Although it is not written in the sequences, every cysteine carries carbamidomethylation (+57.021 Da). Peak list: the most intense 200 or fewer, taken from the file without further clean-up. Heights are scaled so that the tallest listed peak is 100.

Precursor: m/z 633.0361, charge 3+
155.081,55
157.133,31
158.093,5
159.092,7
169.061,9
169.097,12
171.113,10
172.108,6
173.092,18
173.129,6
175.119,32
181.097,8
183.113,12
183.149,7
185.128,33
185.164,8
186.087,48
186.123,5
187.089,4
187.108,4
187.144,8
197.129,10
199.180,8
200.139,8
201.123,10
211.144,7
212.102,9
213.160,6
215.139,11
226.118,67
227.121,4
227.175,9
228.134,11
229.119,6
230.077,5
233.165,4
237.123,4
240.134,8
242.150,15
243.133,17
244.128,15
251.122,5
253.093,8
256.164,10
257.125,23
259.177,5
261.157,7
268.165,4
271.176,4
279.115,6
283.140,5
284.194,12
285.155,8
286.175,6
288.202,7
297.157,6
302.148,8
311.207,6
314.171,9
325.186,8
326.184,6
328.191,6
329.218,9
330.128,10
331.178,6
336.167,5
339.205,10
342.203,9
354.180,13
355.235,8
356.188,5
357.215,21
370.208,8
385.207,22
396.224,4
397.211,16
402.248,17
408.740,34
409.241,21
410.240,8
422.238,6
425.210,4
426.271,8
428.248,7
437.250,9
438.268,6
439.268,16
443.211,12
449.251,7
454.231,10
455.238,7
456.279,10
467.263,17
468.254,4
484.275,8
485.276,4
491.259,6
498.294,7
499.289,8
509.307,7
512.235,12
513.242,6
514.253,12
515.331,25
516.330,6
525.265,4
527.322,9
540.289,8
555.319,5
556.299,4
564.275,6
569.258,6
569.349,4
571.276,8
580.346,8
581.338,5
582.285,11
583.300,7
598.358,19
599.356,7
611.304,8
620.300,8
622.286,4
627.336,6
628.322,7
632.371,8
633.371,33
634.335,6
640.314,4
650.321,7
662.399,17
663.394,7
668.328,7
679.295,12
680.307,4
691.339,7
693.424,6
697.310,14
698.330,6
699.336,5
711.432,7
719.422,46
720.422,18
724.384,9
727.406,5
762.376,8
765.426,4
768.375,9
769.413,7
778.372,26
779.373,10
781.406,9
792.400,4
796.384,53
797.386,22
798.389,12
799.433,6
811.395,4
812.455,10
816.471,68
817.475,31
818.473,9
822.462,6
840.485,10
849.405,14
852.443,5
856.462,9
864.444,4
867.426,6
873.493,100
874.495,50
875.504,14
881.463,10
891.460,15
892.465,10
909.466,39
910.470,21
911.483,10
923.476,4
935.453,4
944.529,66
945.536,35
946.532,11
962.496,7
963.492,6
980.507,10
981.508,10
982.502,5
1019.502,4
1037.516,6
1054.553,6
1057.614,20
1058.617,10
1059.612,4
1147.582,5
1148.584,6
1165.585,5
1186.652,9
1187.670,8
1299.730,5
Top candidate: ATALVAALEIAGPGFINLR - high
Modifications: none; Elemental formula: C87H145N23O24; Calculated mass: 1896.0833 Da; Precursor error: +1.7 ppm; Intensity explained: 51%; Backbone bonds with an ion: 17 of 18; Stretches of unproven order: A1-T2
Peak identities: y1 (175.119) | y2 (288.202) | y3 (402.248) | y4 (515.331) | y5 (662.399) | y6 (719.422) | y7 (816.471) | y7 2+ (408.740) | y8 (873.493) | y8 2+ (437.250) | y9 (944.529) | y10 (1057.614) | y11 (1186.652) | y12 (1299.730) | b2 (173.092) | b3 (244.128) | b4 (357.215) | b5 (456.279) | b6 (527.322) | b7 (598.358) | b8 (711.432) | b9 (840.485) | y1-NH3 (158.093) | y2-NH3 (271.176) | y8-NH3 (856.462) | b2-H2O (155.081) | b3-H2O (226.118) | b4-H2O (339.205) | b5-H2O (438.268) | b6-H2O (509.307) | b7-H2O (580.346) | b8-H2O (693.424) | b9-H2O (822.462) | a4 (329.218) | AL-CO internal (157.133) | VA internal (171.113) | AL internal (185.128) | LV-CO internal (185.164) | IN-CO internal (200.139) | GPG internal (212.102) | LV internal (213.160) | LE-CO internal (215.139) | IN internal (228.134) | FI-CO internal (233.165) | VAA internal (242.150) | LE internal (243.133) | AAL internal (256.164) | FI internal (261.157) | TAL-H2O internal (268.165) | AGPG internal (283.140) | ALV internal (284.194) | TAL internal (286.175) | PGF internal (302.148) | ALE internal (314.171) | ALVA internal (355.235) | AALE internal (385.207) | b3-H2O isotope (227.121) | y7 2+ isotope (409.241) | y4 isotope (516.330) | b7 isotope (599.356) | y6 isotope (720.422) | y7 isotope (817.475) | y7 2nd isotope (818.473) | y8 isotope (874.495) | y8 2nd isotope (875.504) | y9 isotope (945.536) | y9 2nd isotope (946.532) | y10 isotope (1058.617) | y10 2nd isotope (1059.612)

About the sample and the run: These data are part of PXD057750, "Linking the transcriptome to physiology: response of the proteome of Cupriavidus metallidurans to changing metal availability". The material is from Cupriavidus metallidurans CH34. Sample conditions: medium: Tris-buffered mineral salt medium with sodium gluconate. Digestion of the proteins employed trypsin. Setup: Orbitrap Exploris 480, HCD.